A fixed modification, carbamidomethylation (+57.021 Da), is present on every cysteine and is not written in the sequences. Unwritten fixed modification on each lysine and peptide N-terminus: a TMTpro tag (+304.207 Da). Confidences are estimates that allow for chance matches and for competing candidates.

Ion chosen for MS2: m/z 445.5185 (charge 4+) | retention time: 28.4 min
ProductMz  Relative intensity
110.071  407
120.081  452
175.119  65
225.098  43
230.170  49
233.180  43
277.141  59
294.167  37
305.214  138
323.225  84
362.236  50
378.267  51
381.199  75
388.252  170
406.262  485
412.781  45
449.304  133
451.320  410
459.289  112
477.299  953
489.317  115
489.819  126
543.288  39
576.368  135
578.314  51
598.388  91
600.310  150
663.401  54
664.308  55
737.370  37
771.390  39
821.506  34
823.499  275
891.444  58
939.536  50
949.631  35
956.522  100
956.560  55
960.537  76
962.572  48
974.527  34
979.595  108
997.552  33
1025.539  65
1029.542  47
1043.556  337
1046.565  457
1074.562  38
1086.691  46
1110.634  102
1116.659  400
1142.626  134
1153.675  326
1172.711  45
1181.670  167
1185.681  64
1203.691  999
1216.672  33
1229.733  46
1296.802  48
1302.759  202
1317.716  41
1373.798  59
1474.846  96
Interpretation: TAVSHRPGAFK
Confidence in the match: 99%
Runners-up: n/a
Mods: only the fixed ones
Monoisotopic mass: 1778.0448 Da
Mass error: +0.0 ppm
Matched intensity: 68%
Organism: Rattus norvegicus
Neutral mass: 1778.045 Da
Order not fixed by the main ion series: P7-G8
Peak annotations: 451.32 -> y1+, 598.39 -> y2+, 823.50 -> y5+, 979.60 -> y6+, 1116.66 -> y7+, 1203.69 -> y8+, 1302.76 -> y9+, 1373.80 -> y10+, 406.26 -> b1+, 477.30 -> b2+, 576.37 -> b3+, 663.40 -> b4+, 956.56 -> b6+, 1110.63 -> b8+, 1181.67 -> b9+, 962.57 -> y6-NH3+, 1185.68 -> y8-H2O+, 459.29 -> b2-H2O+, 939.54 -> b6-NH3+, 378.27 -> a1+, 449.30 -> a2+, 1153.68 -> a9+, 225.10 -> internal SH, 294.17 -> internal HR, 381.20 -> internal SHR, 110.07 -> immonium H, 120.08 -> immonium F, 305.21 -> whole tag

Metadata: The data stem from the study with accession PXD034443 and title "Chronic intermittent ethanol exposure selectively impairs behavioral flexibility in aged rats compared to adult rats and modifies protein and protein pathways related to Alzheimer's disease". Species: Rattus norvegicus. Recorded for this sample: material: hippocampus; time: aged (70 weeks old at start); tmt mix: ethanol gavage and water gavage rats; fraction: 15. The enzyme used for digestion was trypsin. Analysis was carried out on Q Exactive HF.